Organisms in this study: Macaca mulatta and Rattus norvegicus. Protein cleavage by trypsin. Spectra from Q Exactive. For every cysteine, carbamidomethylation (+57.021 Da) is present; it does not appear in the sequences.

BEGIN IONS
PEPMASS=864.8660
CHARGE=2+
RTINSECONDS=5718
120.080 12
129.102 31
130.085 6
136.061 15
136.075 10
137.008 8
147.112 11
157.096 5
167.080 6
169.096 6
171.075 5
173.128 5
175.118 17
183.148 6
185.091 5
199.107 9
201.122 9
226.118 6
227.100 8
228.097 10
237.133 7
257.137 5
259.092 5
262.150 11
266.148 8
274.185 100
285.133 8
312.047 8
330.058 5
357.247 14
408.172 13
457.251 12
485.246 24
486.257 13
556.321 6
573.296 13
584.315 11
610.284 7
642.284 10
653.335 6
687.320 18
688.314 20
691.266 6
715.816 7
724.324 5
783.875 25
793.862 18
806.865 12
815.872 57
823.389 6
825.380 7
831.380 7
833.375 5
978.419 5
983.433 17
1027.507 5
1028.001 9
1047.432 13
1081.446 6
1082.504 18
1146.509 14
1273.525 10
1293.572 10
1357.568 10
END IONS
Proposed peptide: SLFHVS(+79.97)M(+15.99)EESPDVR (99%)
Intensity explained: 49%
From protein: CRACD like (Cracdl, A0A8I6AQQ3)
Protein positions: 299-312
Fragment assignments:
175.12 y1
274.19 y2
573.30 y5
831.38 y7
978.42 y8
691.27 y11(2+)
201.12 b2
485.25 b4
584.32 b5
1047.43 y9-H3PO4
1146.51 y10-H3PO4
642.28 y11-H3PO4(2+)
715.82 y12-H3PO4(2+)
653.34 b6-H3PO4
1357.57 b12-H3PO4
173.13 a2
457.25 a4
556.32 a5
815.87 prec-H3PO4(2+)
157.10 SP-CO internal
167.08 SP-H2O internal
185.09 SP internal
237.13 HV internal
257.14 FH-CO internal
259.09 EE internal
285.13 FH internal
120.08 immonium F